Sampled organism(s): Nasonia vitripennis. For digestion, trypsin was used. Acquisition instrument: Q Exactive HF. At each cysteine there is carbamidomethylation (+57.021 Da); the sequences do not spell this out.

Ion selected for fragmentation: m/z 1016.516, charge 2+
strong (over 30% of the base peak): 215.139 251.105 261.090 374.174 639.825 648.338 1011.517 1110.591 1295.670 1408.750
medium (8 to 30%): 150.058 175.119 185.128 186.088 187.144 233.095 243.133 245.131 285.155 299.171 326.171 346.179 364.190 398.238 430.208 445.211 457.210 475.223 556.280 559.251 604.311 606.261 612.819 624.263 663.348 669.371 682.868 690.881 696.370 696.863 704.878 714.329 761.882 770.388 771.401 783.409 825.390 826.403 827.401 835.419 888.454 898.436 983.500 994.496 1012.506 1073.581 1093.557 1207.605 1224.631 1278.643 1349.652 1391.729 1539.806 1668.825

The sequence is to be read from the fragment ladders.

The precursor has m/z 1016.516 and charge 2+, which gives a neutral mass of 2031.017 Da.

The y-ion series, read from the C-terminus, with a start of 19.018 (water plus a proton):
y1 150.058: +131.040 = M
y2 251.105: +101.047 = T
y3 364.190: +113.085 = L/I
From the last y ion to the intact peptide (MH+): 1667.83 = a gap, left open

b series, N-terminal residue first, counted from a proton (1.007):
b2 185.128: +184.121 = a mass that would fit A + L/I
b ion 669.371: +484.243 = a gap, left open
b ion 783.409: +114.038 = N
b ion 898.436: +115.027 = D
b ion 1011.517: +113.081 = L/I
b ion 1110.591: +99.074 = V
b ion 1224.631: +114.040 = N
b ion 1295.670: +71.039 = A
b ion 1408.750: +113.080 = L/I
b ion 1539.806: +131.056 = M

Given the precursor mass, the b ion at 1539.806 and the y ion at 364.190 break bonds that are 129.04 apart: E

Sequence with mass gaps: [184.121][484.243]NDLVNALMELTM. L is written for L/I.

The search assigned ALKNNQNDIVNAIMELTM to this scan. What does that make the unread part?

AL accounts for the 184.121 gap (calc. 184.121).
KNNQ accounts for the 484.243 gap (calc. 484.239).
Peptide mass: 2031.013 Da (calculated).

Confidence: confident, 99%
Peak identities: y1 150.06; b2 185.13; int(NA) 186.09; int(LT-CO) 187.14; int(LT) 215.14; y2-H2O 233.10; int(EL) 243.13; int(IM) 245.13; y2 251.11; int(ME) 261.09; int(VNA) 285.16; int(NAI) 299.17; y3-H2O 346.18; y3 364.19; int(IME) 374.17; int(IVNA) 398.24; int(NAIM) 430.21; int(AIME) 445.21; y4-H2O 475.22; b11-NH3^2 604.31; y5-H2O 606.26; b11^2 612.82; b12-NH3^2 639.83; b12^2 648.34; b6 669.37; b13-NH3^2 696.37; b13^2 704.88; b14-NH3^2 761.88; b7 783.41; b15-NH3^2 826.40; b8 898.44; b9-NH3 994.50; b9 1011.52; b10-NH3 1093.56; b10 1110.59; b11-NH3 1207.61; b11 1224.63; b12-NH3 1278.64; b12 1295.67; b13-NH3 1391.73; b13 1408.75; b14 1539.81; b15 1668.83